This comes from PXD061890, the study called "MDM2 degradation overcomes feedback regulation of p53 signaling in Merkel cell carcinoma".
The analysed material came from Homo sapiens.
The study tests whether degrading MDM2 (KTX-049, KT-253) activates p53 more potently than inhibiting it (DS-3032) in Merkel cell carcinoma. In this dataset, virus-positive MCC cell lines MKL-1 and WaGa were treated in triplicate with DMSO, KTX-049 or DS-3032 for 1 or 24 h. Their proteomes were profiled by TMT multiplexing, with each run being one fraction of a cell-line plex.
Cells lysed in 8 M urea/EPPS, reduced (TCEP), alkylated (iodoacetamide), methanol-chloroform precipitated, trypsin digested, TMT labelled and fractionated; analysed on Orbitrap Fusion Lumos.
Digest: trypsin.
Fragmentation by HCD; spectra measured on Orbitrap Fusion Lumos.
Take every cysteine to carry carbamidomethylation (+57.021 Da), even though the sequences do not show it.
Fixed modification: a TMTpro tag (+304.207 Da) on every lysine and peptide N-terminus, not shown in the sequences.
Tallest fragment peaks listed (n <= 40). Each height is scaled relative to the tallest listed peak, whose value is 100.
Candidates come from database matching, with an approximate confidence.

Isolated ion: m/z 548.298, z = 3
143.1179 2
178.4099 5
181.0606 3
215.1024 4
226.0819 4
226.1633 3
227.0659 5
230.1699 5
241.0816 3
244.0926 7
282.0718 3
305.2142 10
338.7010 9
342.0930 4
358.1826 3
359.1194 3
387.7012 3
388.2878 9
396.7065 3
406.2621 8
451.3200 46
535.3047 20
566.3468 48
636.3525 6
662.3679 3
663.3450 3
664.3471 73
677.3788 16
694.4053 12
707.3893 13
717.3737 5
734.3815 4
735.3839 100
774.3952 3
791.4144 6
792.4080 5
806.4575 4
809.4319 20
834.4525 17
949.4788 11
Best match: TEEAVDQDK - almost certain
Calculated mass: 1641.8707 Da
Explained intensity: 88%
Bond coverage: 8 of 8
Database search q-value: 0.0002
Species: Homo sapiens
Assignments:
  735.3839 b4
  664.3471 b3
  566.3468 y2
  451.3200 y1
  809.4319 y4
  535.3047 b2
  834.4525 b5
  677.3788 y3-NH3
  707.3893 a4
  694.4053 y3
  949.4788 b6
  305.2142 whole tag
  338.7010 y3-H2O^2+
  406.2621 b1
  244.0926 int(DQ)
  636.3525 a3
  791.4144 y4-H2O
  717.3737 b4-H2O
  792.4080 y4-NH3
  806.4575 a5
  215.1024 int(VD)
  396.7065 y4-NH3^2+
  359.1194 int(DQD)
  226.1633 y1^2+